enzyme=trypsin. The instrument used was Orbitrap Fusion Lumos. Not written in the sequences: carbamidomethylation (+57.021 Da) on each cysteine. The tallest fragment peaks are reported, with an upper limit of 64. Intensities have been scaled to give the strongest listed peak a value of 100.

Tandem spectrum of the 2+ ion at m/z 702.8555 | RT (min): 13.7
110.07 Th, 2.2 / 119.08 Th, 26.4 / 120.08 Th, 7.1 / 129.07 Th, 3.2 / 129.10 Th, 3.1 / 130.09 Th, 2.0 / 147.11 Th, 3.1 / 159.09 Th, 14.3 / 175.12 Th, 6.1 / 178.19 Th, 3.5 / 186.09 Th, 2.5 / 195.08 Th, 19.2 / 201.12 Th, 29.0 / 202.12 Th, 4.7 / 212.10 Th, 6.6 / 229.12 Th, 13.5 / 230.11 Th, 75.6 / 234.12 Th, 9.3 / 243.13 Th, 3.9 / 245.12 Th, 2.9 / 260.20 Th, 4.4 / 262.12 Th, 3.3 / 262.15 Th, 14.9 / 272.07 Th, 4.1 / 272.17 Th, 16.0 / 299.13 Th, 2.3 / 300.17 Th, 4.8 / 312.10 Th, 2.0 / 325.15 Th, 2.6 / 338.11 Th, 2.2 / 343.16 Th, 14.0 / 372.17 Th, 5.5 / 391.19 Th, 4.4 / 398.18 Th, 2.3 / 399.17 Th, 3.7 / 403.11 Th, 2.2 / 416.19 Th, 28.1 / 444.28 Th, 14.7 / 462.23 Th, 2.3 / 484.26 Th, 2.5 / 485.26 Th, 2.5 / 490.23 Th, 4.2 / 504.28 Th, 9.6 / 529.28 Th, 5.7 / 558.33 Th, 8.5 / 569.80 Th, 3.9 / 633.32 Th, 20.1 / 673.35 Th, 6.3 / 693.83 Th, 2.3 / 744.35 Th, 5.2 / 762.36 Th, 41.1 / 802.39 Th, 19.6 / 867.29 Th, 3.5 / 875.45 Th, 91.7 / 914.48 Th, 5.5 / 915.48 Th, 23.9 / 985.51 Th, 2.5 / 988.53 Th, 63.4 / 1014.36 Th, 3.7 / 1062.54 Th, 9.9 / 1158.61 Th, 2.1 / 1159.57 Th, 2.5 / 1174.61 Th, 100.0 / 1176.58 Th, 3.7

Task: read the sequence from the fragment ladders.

With m/z 702.8555 and charge 2+, the precursor has a neutral mass of 1403.696 Da.

The y ladder begins at 19.018 (water plus a proton) and is read from the C-terminus:
y1 147.11: +128.09 = K
y2 260.20: +113.09 = L/I
y4 444.28: +184.08 = a gap, perhaps P + S
y5 558.33: +114.05 = N
y6 673.35: +115.02 = D
y7 802.39: +129.04 = E
y8 915.48: +113.09 = L/I
y9 1062.54: +147.06 = F
y10 1176.58: +114.04 = N
Last y ion to MH+: 228.12 = a gap, perhaps D + L/I, or E + V

Series: b; read from: N-terminus; start: a proton (1.007):
b2 229.12: +228.11 = a gap, perhaps D + L/I, or E + V, or M + P
b3 343.16: +114.04 = N
b4 490.23: +147.07 = F

What the steps support is {228.11}NFLEDN{184.08}LK; they leave the rest open. L stands for leucine or isoleucine, which have the same mass.

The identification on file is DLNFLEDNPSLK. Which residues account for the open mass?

DL weighs 228.111, for the gap of 228.11.
PS weighs 184.085, for the gap of 184.08.
Total: 1403.693 Da calculated, 1403.696 Da from the precursor.

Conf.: very high
Fragment assignments: 147.11 [y1 +K] | 260.20 [y2 +L] | 444.28 [y4 +PS] | 558.33 [y5 +N] | 673.35 [y6 +D] | 802.39 [y7 +E] | 915.48 [y8 +L] | 1062.54 [y9 +F] | 1176.58 [y10 +N] | 229.12 [b2 +DL] | 343.16 [b3 +N] | 490.23 [b4 +F] | 129.10 [y1-18] | 130.09 [y1-17] | 325.15 [b3-18] | 201.12 [a2] | 462.23 [a4] | 299.13 [int(NPS)] | 120.08 [immonium F]